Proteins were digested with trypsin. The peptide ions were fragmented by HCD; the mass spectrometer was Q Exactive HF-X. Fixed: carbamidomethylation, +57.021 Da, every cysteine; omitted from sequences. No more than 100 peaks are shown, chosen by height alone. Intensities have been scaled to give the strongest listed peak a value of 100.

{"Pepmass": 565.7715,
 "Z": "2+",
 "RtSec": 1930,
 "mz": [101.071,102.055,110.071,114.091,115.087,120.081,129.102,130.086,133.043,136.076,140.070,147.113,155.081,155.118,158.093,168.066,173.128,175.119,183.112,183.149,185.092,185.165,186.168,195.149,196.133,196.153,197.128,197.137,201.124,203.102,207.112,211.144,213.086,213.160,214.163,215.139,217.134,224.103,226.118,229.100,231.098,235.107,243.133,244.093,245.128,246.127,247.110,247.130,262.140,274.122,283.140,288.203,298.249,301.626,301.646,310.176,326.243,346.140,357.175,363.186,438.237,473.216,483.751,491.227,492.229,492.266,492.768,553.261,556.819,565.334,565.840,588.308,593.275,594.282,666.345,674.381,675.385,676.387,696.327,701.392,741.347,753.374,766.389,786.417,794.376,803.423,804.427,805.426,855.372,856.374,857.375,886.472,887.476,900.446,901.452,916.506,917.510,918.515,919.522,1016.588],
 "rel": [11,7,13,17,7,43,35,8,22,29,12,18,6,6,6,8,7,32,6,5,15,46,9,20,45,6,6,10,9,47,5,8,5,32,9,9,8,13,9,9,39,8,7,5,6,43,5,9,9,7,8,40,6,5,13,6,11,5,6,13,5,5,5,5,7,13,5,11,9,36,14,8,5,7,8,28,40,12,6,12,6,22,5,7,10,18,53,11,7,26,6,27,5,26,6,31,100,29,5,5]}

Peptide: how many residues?
Length: 9 residues.

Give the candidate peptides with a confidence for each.
  TEFSLDQYK	99%

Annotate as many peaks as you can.
a2 (203.102), imm. F (120.081), b2 (231.098), y1-H2O (129.102), imm. Y (136.076), y7 (900.446), y6 (753.374), y1 (147.113), imm. Q (101.071), y4 (553.261), y5 (666.345), y1-NH3 (130.086), imm. E (102.055), y7 13C (901.452), y2 (310.176), b2-H2O (213.086), y3 (438.237)
Likely co-fragmented peptide: CLDFTETDK, charge 2, m/z 564.75; its peaks: y2 (262.140), b2 (274.122), y3 (363.186), y4 (492.229), y5 (593.275), y7 (855.372)